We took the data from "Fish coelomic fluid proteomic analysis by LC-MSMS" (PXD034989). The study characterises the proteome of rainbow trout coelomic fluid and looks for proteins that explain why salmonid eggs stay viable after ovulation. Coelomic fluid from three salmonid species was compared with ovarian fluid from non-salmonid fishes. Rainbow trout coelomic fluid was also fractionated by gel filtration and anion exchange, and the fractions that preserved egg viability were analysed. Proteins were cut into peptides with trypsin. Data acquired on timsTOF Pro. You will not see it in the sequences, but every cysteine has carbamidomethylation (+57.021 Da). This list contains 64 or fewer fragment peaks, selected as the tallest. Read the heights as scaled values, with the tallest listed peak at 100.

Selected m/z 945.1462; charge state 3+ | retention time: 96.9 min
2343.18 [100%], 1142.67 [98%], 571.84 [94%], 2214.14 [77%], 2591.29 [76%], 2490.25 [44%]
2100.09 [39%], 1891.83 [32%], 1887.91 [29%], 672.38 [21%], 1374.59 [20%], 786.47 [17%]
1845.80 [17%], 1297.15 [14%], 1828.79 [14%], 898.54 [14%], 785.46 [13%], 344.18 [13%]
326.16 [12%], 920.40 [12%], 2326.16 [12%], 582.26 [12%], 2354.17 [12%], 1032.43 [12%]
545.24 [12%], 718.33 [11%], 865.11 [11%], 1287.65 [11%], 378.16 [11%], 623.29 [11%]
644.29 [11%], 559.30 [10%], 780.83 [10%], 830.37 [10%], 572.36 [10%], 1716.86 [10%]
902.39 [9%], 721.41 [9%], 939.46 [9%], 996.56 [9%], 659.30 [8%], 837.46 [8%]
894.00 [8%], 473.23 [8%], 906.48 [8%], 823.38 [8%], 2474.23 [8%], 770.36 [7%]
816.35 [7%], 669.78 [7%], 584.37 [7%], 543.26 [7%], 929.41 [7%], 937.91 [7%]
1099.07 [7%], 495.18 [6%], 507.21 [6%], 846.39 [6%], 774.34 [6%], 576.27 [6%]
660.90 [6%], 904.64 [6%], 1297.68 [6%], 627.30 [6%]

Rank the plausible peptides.
EITFENGEELTEEGIPFLILFHQK (prob. 99%)

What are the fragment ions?
y4 = 559.30; y5 = 672.38; y6 = 785.46; y7 = 898.54; y9 = 1142.67; y9^2 = 571.84; y12^2 = 721.41; y18 = 2100.09; y19 = 2214.14; y20 = 2343.18; y21 = 2490.25; y22 = 2591.29; b3 = 344.18; b8 = 920.40; y20-17 = 2326.16; y22-17^2 = 1287.65; b4-18 = 473.23; b7-17 = 774.34; b8-18 = 902.39; b12-18 = 1374.59; parent-17^3 = 939.46

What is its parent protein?
Endoplasmic reticulum resident protein 44-like (LOC113116150, A0A6P6R2R5, Carassius auratus), residues 247 to 270 (not unique: other genes encoding it, 12).

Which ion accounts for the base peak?
The signal at m/z 2343.18 corresponds to y20, namely the last 20 residues (ENGEELTEEGIPFLILFHQK), charge 1+.